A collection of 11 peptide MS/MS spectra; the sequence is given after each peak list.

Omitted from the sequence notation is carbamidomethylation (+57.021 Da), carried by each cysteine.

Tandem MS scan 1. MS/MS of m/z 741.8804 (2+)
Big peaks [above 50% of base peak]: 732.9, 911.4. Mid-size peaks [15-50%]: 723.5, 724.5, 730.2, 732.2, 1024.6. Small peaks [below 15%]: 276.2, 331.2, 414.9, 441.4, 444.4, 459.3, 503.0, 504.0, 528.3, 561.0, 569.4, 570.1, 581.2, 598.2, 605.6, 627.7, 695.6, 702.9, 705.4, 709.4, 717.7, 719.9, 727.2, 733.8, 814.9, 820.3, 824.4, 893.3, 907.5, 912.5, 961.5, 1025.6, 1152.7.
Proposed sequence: ESELISENHLGVR [confident, 99%]
Bonds covered: 7 of 12
Peaks accounted for:
- y(3), 331.2
- y(4), 444.4
- b(4), 459.3
- y(9)-H2O(2+), 504.0
- y(10)(2+), 569.4
- y(6), 695.6
- parent-H2O(2+), 732.9
- y(7), 824.4
- y(8), 911.4
- y(8)+i, 912.5
- y(9), 1024.6
- y(9)+i, 1025.6
- b(10), 1152.7

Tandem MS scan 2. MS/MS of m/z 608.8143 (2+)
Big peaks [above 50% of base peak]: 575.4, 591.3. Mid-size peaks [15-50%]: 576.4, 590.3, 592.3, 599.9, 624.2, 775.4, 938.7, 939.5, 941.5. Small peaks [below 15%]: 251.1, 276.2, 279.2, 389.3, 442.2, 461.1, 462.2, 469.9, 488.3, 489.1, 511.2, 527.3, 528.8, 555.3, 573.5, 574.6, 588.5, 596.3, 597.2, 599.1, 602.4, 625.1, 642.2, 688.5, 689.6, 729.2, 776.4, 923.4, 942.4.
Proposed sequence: DYYSISVLTR [confident, 99%]
Bonds covered: 7 of 9
Peaks accounted for:
- a(2), 251.1
- y(2), 276.2
- b(2), 279.2
- y(3), 389.3
- b(3), 442.2
- y(8)(2+), 469.9
- y(4), 488.3
- y(4)+i, 489.1
- b(4)-H2O, 511.2
- y(5), 575.4
- y(5)+i, 576.4
- parent-H2O(2+), 599.9
- b(5)-H2O, 624.2
- b(5)-H2O+i, 625.1
- b(5), 642.2
- y(6), 688.5
- y(6)+i, 689.6
- b(6), 729.2
- y(7), 775.4
- y(7)+i, 776.4
- b(8)-H2O, 923.4
- y(8), 938.7
- b(8), 941.5
- b(8)+i, 942.4

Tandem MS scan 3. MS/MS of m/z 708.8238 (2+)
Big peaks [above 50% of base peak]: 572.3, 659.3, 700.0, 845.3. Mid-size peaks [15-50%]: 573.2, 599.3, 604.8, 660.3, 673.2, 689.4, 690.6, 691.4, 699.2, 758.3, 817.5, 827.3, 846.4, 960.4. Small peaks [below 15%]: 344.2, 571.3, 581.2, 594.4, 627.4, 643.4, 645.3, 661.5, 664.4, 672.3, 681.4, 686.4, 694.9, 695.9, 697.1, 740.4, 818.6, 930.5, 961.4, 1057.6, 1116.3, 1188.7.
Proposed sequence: IDDLDWSPDGQR [confident, 99%]
Bonds covered: 5 of 11
Peaks accounted for:
- b(3), 344.2
- y(5) or b(5), 572.3
- y(11)-H2O(2+), 643.4
- y(6), 659.3
- y(6)+i, 660.3
- parent-H2O(2+), 700.0
- b(6)-H2O, 740.4
- b(6), 758.3
- b(7)-H2O, 827.3
- y(7) or b(7), 845.3
- y(8), 960.4
- y(8)+i, 961.4
- b(9), 1057.6
- y(10), 1188.7

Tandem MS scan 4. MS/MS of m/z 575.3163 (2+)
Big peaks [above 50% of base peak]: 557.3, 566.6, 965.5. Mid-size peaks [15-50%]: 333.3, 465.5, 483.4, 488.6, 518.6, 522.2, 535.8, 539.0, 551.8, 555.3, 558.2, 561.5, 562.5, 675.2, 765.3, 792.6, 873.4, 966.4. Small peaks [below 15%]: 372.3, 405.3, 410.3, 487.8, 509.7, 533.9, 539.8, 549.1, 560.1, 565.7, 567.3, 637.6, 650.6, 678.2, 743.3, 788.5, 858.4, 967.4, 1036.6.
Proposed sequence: LASLDQYIAR [confident, 98%]
Bonds covered: 5 of 9
Peaks accounted for:
- y(8)(2+), 483.4
- y(4), 522.2
- parent-H2O(2+), 566.6
- y(5), 650.6
- y(6), 765.3
- y(8), 965.5
- y(8)+i, 966.4
- y(9), 1036.6

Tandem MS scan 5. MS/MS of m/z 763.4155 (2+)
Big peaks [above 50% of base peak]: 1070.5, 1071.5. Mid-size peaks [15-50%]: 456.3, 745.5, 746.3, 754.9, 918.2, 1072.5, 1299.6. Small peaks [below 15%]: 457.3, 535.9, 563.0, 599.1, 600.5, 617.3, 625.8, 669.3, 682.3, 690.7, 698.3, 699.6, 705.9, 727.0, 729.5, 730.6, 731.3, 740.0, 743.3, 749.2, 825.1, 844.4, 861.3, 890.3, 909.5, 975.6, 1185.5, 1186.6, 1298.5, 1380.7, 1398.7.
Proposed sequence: KVLDPENINENIK [confident, 99%]
Bonds covered: 7 of 12
Peaks accounted for:
- b(4), 456.3
- b(4)+i, 457.3
- y(9)(2+), 535.9
- y(5)-H2O, 599.1
- y(5), 617.3
- b(6), 682.3
- y(12)(2+), 699.6
- y(6), 730.6
- parent-H2O(2+), 754.9
- y(7), 844.4
- b(8), 909.5
- y(9), 1070.5
- y(9)+i, 1071.5
- y(10), 1185.5
- y(10)+i, 1186.6
- y(11), 1298.5
- y(12)-NH3, 1380.7

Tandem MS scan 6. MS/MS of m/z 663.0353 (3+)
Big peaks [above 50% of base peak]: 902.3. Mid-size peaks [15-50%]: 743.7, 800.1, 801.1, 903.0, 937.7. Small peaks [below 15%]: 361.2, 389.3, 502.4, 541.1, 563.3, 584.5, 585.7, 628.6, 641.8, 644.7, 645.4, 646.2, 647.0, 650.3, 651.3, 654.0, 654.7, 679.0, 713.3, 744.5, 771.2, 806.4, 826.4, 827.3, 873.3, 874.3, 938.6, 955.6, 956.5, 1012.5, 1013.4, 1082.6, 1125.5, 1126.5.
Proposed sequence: IAGFIEELPFVQAAKPEK [probable, 90%]
Bonds covered: 5 of 17
Peaks accounted for:
- b(4), 389.3
- b(5), 502.4
- y(12)(2+), 679.0
- y(13)(2+), 743.7
- y(14)(2+), 800.1
- y(16)(2+), 902.3
- y(17)(2+), 937.7

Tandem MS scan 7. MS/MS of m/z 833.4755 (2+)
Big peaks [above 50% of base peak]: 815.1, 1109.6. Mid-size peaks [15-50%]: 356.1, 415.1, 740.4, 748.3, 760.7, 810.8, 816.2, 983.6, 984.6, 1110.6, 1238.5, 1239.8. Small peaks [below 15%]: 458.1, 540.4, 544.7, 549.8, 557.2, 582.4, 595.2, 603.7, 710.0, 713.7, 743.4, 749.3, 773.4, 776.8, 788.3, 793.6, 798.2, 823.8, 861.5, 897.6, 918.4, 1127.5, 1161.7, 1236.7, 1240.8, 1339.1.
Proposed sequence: VSAGIEPLADIGPVISK [probable, 90%]
Bonds covered: 3 of 16
Peaks accounted for:
- b(6), 557.2
- y(6)-H2O, 582.4
- y(15)(2+), 740.4
- y(11), 1109.6
- y(11)+i, 1110.6
- y(12), 1238.5

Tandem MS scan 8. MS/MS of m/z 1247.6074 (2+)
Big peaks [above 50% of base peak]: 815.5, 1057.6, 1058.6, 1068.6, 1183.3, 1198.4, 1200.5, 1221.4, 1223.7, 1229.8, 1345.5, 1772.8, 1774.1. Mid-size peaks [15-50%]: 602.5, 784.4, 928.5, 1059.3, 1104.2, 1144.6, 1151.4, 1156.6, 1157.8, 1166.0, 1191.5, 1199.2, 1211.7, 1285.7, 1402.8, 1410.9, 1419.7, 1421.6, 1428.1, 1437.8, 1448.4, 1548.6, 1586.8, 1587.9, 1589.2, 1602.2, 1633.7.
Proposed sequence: SEVFSTAADNQTSVEINVLQGER [probable, 90%]
Bonds covered: 7 of 22
Peaks accounted for:
- y(5), 602.5
- y(7), 815.5
- y(8), 928.5
- y(9), 1057.6
- y(9)+i, 1058.6
- y(10), 1156.6
- b(14), 1437.8
- y(14), 1586.8
- y(16), 1772.8

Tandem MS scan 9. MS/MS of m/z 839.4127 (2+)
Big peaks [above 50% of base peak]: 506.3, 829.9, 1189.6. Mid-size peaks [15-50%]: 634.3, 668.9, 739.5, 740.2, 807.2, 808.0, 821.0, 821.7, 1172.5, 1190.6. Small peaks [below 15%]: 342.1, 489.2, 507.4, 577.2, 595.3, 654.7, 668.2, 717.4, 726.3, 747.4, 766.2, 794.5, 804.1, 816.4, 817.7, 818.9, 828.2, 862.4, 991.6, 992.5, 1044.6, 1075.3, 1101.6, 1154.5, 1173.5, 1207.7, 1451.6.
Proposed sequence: ILDM(ox)PTEDLGAPAYR [confident, 99%]
Bonds covered: 9 of 14
Peaks accounted for:
- b(3), 342.1
- b(4), 489.2
- y(4), 506.3
- y(4)+i, 507.4
- y(5), 577.2
- y(11)(2+), 595.3
- y(6), 634.3
- y(12)(2+), 668.9
- y(13)-H2O(2+), 717.4
- y(13)(2+), 726.3
- y(7), 747.4
- b(7), 816.4
- y(8), 862.4
- y(9), 991.6
- b(9), 1044.6
- b(10), 1101.6
- b(11)-H2O, 1154.5
- b(11), 1172.5
- b(11)+i, 1173.5
- y(11), 1189.6
- y(11)+i, 1190.6
- y(13), 1451.6

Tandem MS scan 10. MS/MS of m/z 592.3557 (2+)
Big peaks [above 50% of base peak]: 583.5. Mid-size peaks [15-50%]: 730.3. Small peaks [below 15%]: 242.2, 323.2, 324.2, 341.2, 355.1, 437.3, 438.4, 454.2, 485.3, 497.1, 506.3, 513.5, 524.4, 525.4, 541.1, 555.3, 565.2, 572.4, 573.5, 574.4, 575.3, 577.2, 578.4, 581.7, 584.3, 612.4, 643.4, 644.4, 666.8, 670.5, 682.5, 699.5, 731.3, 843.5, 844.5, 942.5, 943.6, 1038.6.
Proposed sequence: QLVLSASPLQK [confident, 99%]
Bonds covered: 6 of 10
Peaks accounted for:
- b(2), 242.2
- b(3)-H2O, 323.2
- b(3)-NH3, 324.2
- b(3), 341.2
- b(4)-NH3, 437.3
- b(4), 454.2
- y(4), 485.3
- b(5)-NH3, 524.4
- y(5)-NH3, 555.3
- y(5), 572.4
- y(5)+i, 573.5
- parent-H2O(2+), 583.5
- b(6), 612.4
- y(6), 643.4
- y(6)+i, 644.4
- b(7)-NH3, 682.5
- b(7), 699.5
- y(7), 730.3
- y(7)+i, 731.3
- y(8), 843.5
- y(8)+i, 844.5
- y(9), 942.5
- y(9)+i, 943.6
- y(10)-NH3, 1038.6

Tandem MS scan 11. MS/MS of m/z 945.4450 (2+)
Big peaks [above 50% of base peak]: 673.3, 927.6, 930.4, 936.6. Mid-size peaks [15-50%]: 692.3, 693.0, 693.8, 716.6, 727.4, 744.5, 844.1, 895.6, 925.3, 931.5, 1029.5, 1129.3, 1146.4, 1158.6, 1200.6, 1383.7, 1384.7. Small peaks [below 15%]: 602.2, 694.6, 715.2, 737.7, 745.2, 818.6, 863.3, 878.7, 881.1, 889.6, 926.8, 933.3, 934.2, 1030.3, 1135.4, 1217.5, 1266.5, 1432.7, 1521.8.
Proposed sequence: QGSGECLEVWAGPLSGSR [probable, 90%]
Bonds covered: 6 of 17
Peaks accounted for:
- b(6)-NH3, 602.2
- y(7), 673.3
- b(7)-NH3, 715.2
- y(13)(2+), 716.6
- y(8)-NH3, 727.4
- y(8), 744.5
- y(16)-H2O(2+) or b(8)-NH3, 844.1
- y(9), 930.4
- y(9)+i, 931.5
- parent-H2O(2+), 936.6
- y(10), 1029.5
- b(10)-NH3, 1129.3
- b(10), 1146.4
- y(11), 1158.6
- b(11)-NH3, 1200.6
- b(11), 1217.5

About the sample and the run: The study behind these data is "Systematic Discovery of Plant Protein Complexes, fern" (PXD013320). Species of origin: Ceratopteris richardii. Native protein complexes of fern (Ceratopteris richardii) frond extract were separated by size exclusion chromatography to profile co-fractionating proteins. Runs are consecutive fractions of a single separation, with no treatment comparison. Digestion enzyme: trypsin. Recorded on Orbitrap Fusion. Fragment masses are of low resolution, good to about 0.5 m/z.